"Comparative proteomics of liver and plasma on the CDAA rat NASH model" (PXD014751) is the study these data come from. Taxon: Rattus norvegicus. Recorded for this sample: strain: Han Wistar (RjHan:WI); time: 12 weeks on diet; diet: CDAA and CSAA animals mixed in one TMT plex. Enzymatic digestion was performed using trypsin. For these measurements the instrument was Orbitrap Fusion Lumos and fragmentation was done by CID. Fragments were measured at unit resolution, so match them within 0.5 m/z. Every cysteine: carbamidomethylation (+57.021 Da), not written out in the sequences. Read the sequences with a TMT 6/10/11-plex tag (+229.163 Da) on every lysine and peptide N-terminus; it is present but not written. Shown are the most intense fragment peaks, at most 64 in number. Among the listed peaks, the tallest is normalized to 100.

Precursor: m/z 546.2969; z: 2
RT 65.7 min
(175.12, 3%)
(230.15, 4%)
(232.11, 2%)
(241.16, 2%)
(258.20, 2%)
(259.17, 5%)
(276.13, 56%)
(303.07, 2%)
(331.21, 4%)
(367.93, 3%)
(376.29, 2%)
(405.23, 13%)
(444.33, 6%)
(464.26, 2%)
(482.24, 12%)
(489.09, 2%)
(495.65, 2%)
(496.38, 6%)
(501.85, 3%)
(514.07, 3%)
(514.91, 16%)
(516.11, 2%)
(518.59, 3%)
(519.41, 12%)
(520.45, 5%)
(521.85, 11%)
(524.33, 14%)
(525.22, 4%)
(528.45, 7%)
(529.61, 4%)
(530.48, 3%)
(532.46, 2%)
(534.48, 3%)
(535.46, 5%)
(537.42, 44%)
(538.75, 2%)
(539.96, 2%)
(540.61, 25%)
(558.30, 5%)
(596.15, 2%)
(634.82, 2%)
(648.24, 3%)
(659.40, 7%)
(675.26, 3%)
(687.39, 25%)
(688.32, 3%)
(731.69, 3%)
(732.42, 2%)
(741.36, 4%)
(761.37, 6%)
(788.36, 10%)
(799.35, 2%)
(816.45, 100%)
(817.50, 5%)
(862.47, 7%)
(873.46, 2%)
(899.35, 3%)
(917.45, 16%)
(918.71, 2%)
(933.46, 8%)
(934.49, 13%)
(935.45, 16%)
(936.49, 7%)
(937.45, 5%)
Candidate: TLNEETR (95%)
Modified residues: only the fixed ones; Calculated mass: 1090.5821 Da; Precursor mass error: -2.6 ppm; Protein match: ATPase family AAA domain-containing protein 3A (Atad3a, Q3KRE0); Residues: 117-123; Species: Rattus norvegicus; Neutral mass: 1090.579 Da; Stretches of unproven order: none
Fragment ions:
* 175.12 = y1
* 258.20 = y2-H2O
* 276.13 = y2
* 331.21 = b1
* 405.23 = y3
* 444.33 = b2
* 537.42 = precursor-H2O²⁺
* 558.30 = b3
* 648.24 = y5
* 659.40 = a4
* 687.39 = b4
* 688.32 = b4 M+1
* 761.37 = y6
* 788.36 = a5
* 799.35 = b5-NH3
* 816.45 = b5
* 817.50 = b5 M+1
* 917.45 = b6